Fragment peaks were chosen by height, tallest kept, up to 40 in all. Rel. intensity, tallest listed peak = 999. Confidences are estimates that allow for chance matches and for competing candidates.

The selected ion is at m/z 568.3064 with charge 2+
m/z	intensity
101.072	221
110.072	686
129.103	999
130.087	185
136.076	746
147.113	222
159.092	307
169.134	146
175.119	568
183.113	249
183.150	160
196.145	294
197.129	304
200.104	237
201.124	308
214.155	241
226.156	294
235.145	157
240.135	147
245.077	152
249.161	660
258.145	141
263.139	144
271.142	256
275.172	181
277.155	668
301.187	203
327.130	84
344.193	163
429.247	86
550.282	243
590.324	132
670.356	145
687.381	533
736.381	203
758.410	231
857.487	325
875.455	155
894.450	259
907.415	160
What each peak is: 147.113 is y1+ +K | 275.172 is y2+ +Q | 550.282 is y5+ +TSS | 736.381 is y7+ +SV | 894.450 is y9+ +SA | 129.103 is y1-H2O+ | 130.087 is y1-NH3+ | 258.145 is y2-NH3+ | 344.193 is y3-H2O+ | 101.072 is a1+ | 214.155 is a2+ | 301.187 is a3+
Proposed peptides:
* QLSASVTSSQK (90%)
Chemical formula: C46H82N14O19
Share of listed intensity explained: 28%
From protein: CID domain-containing protein (NCU06470, Q7RYU9)
Location: 17-27
Organism: Neurospora crassa
Measured neutral mass: 1134.598 Da

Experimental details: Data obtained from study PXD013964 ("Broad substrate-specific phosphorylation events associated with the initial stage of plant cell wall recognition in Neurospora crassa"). The sample analysed here came from Neurospora crassa. Sample details: strain: FGSC 2489; genotype: wild type; medium: Vogel's salts, pre-grown on 2% sucrose; treatment: cellobiose; dose: 0.5%; time: 2 minute. Proteolytic enzyme: trypsin. MS/MS acquired on Q Exactive.